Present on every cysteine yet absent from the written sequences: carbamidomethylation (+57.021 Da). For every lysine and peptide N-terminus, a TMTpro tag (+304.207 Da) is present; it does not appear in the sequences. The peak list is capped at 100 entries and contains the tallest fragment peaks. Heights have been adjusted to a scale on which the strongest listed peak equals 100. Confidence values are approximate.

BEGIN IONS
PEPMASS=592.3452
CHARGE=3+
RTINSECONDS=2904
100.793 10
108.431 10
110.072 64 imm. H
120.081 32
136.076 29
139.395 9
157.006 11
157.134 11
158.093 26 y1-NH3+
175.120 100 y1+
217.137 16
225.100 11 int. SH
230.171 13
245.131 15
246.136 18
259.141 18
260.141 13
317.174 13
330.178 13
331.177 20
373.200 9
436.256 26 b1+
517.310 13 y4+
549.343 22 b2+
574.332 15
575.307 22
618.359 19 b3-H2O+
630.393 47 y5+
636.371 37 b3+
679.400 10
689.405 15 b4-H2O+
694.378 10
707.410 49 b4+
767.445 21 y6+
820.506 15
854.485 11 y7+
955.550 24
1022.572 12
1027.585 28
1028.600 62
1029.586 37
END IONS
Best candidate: MISALTSHLQTLR (very high)
Chemical formula: C71[13C]7H136N20[15N]2O22S | Calculated mass: 1774.0096 Da | Mass error: +2.4 ppm | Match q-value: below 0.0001 | From protein: Protein DOP1A (Dop1a, Q8BL99) | Taxon: Mus musculus | Neutral mass: 1774.014 Da

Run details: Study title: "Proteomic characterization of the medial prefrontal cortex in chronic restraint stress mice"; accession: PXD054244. Taxonomy: Mus musculus. Conditions of this sample: material: medial prefrontal cortex. Digestion protease: trypsin. The mass spectrometer was Orbitrap Fusion Lumos.